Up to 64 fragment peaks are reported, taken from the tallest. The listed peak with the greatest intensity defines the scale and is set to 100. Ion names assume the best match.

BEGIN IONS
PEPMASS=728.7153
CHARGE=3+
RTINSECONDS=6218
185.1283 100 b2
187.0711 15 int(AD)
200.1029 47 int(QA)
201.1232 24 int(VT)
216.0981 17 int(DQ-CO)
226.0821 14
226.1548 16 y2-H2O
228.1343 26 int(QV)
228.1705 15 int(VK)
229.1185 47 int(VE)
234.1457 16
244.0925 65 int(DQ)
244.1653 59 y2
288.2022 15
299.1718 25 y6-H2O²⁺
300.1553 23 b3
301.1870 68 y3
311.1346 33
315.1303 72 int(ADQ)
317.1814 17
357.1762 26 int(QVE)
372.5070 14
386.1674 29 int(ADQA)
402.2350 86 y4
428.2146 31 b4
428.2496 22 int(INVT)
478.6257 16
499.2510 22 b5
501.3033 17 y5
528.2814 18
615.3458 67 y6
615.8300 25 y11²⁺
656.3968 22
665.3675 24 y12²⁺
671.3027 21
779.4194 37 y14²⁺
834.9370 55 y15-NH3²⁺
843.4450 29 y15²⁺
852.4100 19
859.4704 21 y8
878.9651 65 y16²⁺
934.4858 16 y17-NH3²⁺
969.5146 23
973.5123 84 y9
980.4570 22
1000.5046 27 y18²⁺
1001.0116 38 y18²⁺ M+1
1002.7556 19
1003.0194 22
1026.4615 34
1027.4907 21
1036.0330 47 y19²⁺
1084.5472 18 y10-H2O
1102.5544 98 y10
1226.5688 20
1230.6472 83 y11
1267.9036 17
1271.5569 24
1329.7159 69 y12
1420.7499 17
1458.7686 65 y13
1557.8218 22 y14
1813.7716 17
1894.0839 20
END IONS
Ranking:
1. LADQAQVEVKENMINVTGPK: very high, 99%
PTMs: none
Elemental formula: C93H158N26O32S
Share of listed intensity explained: 79%
Species: Chlorobaculum tepidum
Residues the ladder does not order: M13-I14, P19-K20

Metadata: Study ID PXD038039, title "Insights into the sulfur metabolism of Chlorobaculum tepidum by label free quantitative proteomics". The sample analysed here came from Chlorobaculum tepidum TLS. Sample details: material: whole cell lysate; time: 40 hours post incubation. The proteins were cleaved with trypsin. The technique used to fragment the peptides was HCD.